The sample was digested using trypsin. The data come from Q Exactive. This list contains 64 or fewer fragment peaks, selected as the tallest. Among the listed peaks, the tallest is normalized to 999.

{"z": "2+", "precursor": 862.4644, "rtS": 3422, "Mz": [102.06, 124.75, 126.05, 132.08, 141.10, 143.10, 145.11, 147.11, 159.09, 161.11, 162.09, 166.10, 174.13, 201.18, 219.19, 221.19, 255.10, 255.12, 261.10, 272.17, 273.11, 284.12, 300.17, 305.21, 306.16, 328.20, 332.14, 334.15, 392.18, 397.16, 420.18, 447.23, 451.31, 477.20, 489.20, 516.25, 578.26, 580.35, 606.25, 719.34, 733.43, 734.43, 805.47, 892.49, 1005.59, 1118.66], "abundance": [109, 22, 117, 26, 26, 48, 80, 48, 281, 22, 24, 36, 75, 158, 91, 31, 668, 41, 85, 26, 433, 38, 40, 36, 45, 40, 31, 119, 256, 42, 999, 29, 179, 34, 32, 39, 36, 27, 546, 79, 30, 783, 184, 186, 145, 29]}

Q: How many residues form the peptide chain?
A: It contains 12 residues.

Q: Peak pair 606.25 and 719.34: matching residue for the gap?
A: The gap is 113.09, which matches leucine or isoleucine (L/I), residue mass 113.08.

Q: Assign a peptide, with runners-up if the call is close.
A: (ac)-TEFWLISAPGEK(itraq8), probability 99%

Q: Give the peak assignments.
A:
* 102.06 = Imm-E
* 159.09 = Imm-W
* 255.10 = b2-H2O
* 272.17 = int WL-CO
* 273.11 = b2
* 284.12 = int PGE
* 300.17 = int WL
* 305.21 = intact tag
* 306.16 = int FW-CO
* 334.15 = int FW
* 392.18 = a3
* 420.18 = b3
* 447.23 = int FWL
* 451.31 = y1
* 578.26 = a4
* 580.35 = y2
* 606.25 = b4
* 719.34 = b5
* 734.43 = y4
* 805.47 = y5
* 892.49 = y6
* 1005.59 = y7
* 1118.66 = y8